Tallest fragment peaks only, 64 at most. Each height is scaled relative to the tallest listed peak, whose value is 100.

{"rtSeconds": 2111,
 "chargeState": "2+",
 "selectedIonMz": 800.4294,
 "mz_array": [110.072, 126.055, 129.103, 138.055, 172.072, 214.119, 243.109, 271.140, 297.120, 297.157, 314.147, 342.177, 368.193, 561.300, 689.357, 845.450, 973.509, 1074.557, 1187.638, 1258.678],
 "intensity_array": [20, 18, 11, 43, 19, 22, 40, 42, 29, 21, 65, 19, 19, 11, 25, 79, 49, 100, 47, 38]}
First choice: VNGAAITQGVQTTRPS 99%
Modifications: none
Chemical formula: C66H114N22O24
Calculated mass: 1598.8376 Da
Precursor error: +4.1 ppm
Cleavages seen: 9 of 15
Taxon: Equus caballus
Measured neutral mass: 1598.844 Da
Peptide ends: one end was not made by the enzyme
Order taken from the database: V1-N2, G9-V10, T12-S16
Annotation: 561.30 -> y5; 689.36 -> y6; 845.45 -> y8; 973.51 -> y9; 1074.56 -> y10; 1187.64 -> y11; 1258.68 -> y12; 214.12 -> b2; 271.14 -> b3; 342.18 -> b4; 172.07 -> NG internal; 243.11 -> NGA internal; 314.15 -> NGAA internal

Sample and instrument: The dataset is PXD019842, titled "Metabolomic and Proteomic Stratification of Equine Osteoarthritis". Source species: Equus caballus. Conditions of this sample: material: synovial fluid; extract: ProteoMiner depleted. Cleavage enzyme: trypsin. The instrument was Q Exactive.